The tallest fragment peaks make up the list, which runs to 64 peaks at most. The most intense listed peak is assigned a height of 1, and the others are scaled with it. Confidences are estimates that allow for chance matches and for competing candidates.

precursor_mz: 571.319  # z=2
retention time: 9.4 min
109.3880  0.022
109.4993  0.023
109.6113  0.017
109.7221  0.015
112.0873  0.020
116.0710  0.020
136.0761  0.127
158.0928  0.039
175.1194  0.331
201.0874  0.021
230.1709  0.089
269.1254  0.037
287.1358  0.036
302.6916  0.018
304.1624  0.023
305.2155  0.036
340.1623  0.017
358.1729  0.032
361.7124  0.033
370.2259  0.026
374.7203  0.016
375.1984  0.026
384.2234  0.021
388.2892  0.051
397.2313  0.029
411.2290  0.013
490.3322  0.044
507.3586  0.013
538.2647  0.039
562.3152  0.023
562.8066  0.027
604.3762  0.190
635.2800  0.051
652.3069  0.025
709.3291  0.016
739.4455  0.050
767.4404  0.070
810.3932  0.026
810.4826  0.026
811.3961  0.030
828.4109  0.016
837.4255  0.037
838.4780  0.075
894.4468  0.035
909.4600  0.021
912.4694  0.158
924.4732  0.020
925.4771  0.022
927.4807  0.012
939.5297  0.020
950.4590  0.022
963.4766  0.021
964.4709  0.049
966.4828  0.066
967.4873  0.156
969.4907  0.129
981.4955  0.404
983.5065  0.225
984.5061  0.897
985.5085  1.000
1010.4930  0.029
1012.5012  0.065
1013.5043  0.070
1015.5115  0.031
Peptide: K(tmtpro)GNYAER (prob. 0.90)
PTMs: a TMTpro tag on K1; Calculated monoisotopic mass: 1140.6212 Da; Backbone bonds with an ion: 6 of 6; Neutral mass: 1140.623 Da; Order not fixed by the main ion series: none
Annotation: 112.0873: immonium R-17, 136.0761: immonium Y, 158.0928: y1-17, 175.1194: y1, 287.1358: y2-17, 304.1624: y2, 305.2155: intact tag, 358.1729: y3-17, 375.1984: y3, 384.2234: b4(2+), 411.2290: b5-17(2+), 490.3322: b2, 538.2647: y4, 562.3152: p-18(2+), 562.8066: p-17(2+), 604.3762: b3, 635.2800: y5-17, 652.3069: y5, 709.3291: y6, 739.4455: a4, 767.4404: b4, 810.4826: a5, 838.4780: b5

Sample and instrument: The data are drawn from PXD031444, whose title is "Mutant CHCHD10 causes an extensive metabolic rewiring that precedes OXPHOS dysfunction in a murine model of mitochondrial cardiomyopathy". The origin of the sample is Mus musculus. Sample details: material: heart. The peptides result from digestion with trypsin. The mass spectrometer used was Orbitrap Fusion Lumos, with HCD as the fragmentation method.